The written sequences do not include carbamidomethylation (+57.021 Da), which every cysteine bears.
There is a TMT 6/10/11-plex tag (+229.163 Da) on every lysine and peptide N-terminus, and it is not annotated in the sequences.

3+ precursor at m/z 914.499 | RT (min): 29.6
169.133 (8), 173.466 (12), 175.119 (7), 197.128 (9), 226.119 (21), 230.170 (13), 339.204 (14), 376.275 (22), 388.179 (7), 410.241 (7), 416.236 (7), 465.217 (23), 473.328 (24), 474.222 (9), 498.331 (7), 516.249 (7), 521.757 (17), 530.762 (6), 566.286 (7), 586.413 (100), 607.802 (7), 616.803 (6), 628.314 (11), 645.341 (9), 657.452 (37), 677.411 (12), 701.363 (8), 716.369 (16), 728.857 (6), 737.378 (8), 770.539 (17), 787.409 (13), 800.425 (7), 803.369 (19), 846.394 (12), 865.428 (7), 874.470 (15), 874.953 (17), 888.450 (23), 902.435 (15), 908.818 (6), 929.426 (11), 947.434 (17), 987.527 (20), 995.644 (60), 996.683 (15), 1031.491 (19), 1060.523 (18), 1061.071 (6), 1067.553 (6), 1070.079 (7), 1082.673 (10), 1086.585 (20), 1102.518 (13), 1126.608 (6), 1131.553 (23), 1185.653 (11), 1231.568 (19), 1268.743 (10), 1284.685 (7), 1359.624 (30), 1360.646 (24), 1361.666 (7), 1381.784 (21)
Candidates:
1. GEPDM[Oxidation]ATLATQLDASPQLAPIK: very strong
Formula: C114[13C]8H203N27[15N]2O39S; Intensity explained: 44%; Backbone bonds with an ion: 14 of 21; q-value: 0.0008; Observed mass: 2740.475 Da
Ion assignments: y3 at 586.413, y7 at 995.644, y4 at 657.452, b11 at 1360.646, b9 at 1131.553, y1 at 376.275, b8 at 1060.523, b7 at 947.434, y5 at 770.539, int(PQL) at 339.204, cleaved tag at 230.170, b6 at 846.394, b4 at 628.314, b7-18 at 929.426, y8 at 1082.673, y10 at 1268.743, b2 at 416.236, int(PQLA) at 410.241, y7^2 at 498.331, b9-64 at 1067.553, precursor-17^3 at 908.818

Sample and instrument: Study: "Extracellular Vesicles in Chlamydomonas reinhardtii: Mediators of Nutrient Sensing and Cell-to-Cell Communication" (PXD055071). The sample material stems from Chlamydomonas reinhardtii. Sample conditions: material: extracellular vesicles from culture medium. Cleaved with trypsin. Instrument and fragmentation method: Orbitrap Fusion, HCD.